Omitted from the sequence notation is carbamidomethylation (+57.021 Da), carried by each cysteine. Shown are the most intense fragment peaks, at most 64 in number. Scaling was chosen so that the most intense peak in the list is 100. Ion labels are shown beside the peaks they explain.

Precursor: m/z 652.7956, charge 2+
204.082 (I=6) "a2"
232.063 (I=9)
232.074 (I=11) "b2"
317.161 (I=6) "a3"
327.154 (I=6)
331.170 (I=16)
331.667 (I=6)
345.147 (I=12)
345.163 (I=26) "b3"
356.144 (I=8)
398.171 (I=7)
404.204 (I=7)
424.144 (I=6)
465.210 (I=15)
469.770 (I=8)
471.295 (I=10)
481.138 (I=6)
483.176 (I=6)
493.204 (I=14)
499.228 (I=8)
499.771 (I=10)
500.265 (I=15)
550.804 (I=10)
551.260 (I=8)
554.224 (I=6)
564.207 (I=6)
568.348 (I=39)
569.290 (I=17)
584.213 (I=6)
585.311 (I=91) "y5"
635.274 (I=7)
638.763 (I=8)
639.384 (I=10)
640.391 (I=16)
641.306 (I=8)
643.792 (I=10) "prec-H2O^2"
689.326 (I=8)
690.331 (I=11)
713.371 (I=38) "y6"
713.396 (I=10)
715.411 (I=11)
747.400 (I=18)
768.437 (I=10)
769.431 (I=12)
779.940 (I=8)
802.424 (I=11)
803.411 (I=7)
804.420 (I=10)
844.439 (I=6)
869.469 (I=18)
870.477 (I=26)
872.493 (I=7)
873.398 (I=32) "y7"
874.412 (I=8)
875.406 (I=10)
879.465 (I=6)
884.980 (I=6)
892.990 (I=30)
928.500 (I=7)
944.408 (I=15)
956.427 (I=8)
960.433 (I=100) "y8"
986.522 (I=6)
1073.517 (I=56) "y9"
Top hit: CAISCQPQGQR (very strong, 99%)
Explained intensity: 39%; Cleavages seen: 5 of 10; Neutral mass: 1303.577 Da; Cleavage: one end was not made by the enzyme

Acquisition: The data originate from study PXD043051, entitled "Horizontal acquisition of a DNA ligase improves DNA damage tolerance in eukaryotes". The sample material stems from Adineta vaga. Conditions of this sample: material: whole animal soluble protein extract. The sample was digested using trypsin. Note that the instrument was timsTOF Pro.